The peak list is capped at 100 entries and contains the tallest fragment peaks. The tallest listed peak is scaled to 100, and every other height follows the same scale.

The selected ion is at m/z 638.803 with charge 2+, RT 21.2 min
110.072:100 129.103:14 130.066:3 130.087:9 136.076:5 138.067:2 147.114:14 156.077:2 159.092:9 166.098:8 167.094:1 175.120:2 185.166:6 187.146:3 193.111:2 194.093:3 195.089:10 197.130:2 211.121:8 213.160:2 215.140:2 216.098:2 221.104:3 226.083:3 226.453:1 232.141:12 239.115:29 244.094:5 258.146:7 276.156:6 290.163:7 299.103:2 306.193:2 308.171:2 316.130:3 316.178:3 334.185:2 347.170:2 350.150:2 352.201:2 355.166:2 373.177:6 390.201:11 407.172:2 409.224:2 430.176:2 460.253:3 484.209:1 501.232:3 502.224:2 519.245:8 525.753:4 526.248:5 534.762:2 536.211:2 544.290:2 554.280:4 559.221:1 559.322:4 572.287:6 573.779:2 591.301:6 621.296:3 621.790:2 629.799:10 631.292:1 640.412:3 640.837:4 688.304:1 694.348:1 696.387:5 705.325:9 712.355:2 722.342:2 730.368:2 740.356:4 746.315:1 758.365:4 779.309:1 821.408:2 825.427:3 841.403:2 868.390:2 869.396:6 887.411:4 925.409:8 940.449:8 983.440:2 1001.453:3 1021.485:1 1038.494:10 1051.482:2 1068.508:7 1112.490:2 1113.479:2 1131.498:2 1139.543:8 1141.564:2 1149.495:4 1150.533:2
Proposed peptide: HTLGYWENEK, probability 99%
Modified residues: none
Chemical formula: C58H81N15O18
Calculated mass: 1275.5884 Da
Bond coverage: 9 of 9
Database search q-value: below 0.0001
Precursor neutral mass: 1275.591 Da
Order taken from the database: none
Peak assignments:
* 110.072 = Imm-H
* 129.103 = y1-H2O
* 130.087 = y1-NH3
* 136.076 = Imm-Y
* 147.114 = y1
* 159.092 = Imm-W
* 187.146 = int. TL-CO
* 197.130 = int. TL-H2O
* 211.121 = a2
* 215.140 = int. TL
* 216.098 = int. EN-CO
* 221.104 = b2-H2O
* 226.083 = int. EN-H2O
* 239.115 = b2
* 244.094 = int. EN
* 258.146 = y2-H2O
* 276.156 = y2
* 316.130 = int. WE
* 350.150 = int. YW
* 352.201 = b3
* 373.177 = y3-NH3
* 390.201 = y3
* 407.172 = int. GYW
* 409.224 = b4
* 430.176 = int. WEN
* 501.232 = b8++
* 519.245 = y4
* 544.290 = a5
* 554.280 = b5-H2O
* 559.221 = int. WENE
* 572.287 = b5
* 629.799 = precursor-H2O++
* 688.304 = y5-NH3
* 705.325 = y5
* 730.368 = a6
* 740.356 = b6-H2O
* 758.365 = b6
* 868.390 = y6
* 869.396 = b7-H2O
* 887.411 = b7
* 925.409 = y7
* 983.440 = b8-H2O
* 1001.453 = b8
* 1038.494 = y8
* 1112.490 = b9-H2O
* 1113.479 = b9-NH3
* 1139.543 = y9

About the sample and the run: For digestion, trypsin was used. Fragmentation type: HCD.